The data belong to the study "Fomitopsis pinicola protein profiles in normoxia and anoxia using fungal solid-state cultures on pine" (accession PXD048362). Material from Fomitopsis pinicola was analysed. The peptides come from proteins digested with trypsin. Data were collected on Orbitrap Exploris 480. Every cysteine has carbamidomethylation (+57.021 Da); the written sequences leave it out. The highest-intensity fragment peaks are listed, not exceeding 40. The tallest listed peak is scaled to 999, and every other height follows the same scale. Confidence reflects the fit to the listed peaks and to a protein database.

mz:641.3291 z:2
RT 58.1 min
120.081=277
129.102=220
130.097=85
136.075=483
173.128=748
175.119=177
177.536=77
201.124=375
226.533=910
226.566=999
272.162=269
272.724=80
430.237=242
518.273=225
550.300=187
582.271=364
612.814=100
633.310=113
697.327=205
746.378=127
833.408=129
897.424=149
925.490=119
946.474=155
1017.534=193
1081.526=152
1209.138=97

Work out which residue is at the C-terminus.
Arginine, written R.

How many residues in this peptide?
Residue count: 11.

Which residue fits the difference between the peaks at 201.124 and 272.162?
Gap of 71.038 observed, consistent with residue mass 71.037 for alanine (A).

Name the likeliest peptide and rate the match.
TVALSIDPYM[Oxidation]R
P(correct): 99%

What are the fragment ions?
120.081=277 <?>
129.102=220 <?>
130.097=85 <?>
136.075=483 <immonium Y>
173.128=748 <a2>
175.119=177 <y1>
177.536=77 <?>
201.124=375 <b2>
226.533=910 <?>
226.566=999 <?>
272.162=269 <b3>
272.724=80 <?>
430.237=242 <?>
518.273=225 <y4-CH4SO>
550.300=187 <?>
582.271=364 <y4>
612.814=100 <?>
633.310=113 <?>
697.327=205 <?>
746.378=127 <?>
833.408=129 <?>
897.424=149 <y7>
925.490=119 <?>
946.474=155 <?>
1017.534=193 <y9-CH4SO>
1081.526=152 <y9>
1209.138=97 <?>

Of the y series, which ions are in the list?
y1, y4, y7 and y9.